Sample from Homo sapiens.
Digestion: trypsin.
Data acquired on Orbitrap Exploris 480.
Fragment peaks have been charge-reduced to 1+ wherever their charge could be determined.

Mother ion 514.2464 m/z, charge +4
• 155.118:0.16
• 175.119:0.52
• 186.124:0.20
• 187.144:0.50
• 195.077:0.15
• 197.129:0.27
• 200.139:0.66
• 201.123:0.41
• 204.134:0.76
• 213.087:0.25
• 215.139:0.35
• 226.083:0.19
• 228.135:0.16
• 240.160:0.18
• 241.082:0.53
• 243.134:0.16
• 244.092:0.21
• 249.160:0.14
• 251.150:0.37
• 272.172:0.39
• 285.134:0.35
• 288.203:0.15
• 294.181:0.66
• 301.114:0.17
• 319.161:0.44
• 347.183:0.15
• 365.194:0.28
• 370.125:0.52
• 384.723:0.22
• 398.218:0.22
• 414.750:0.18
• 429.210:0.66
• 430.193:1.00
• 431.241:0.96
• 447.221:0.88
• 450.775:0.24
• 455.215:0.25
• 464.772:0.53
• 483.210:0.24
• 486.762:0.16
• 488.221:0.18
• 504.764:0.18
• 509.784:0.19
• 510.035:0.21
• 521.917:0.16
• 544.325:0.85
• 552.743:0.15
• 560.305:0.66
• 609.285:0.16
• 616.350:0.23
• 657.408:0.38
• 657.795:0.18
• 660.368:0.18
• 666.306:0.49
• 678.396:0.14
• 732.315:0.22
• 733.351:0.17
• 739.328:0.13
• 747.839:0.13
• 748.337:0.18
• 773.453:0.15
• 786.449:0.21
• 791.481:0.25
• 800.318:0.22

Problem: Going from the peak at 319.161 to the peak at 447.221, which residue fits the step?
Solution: They sit 128.060 apart, and that matches glutamine (Q) (residue mass 128.059).

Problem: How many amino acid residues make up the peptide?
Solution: Residue count: 17.

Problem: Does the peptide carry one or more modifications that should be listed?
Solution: Yes (oxidation on M6).

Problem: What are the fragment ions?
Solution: 430.193: y4-NH3; 447.221: y4; 204.134: y2; 429.210: y4-H2O; 560.305: y5; 200.139: a2; 666.306: b11++; 319.161: y3; 365.194: b3; 732.315: b6; 186.124: y2-H2O; 657.795: b11-NH3++; 748.337: b12++ M+1; 488.221: b8++; 301.114: internal QDG; 228.135: b2; 609.285: b10++; 347.183: b3-H2O; 739.328: b12-NH3++; 747.839: b12++

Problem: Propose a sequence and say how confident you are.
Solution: NIHGYM[Oxidation]KDIENYIQDGK
Probability correct: 0.99
Other candidates: none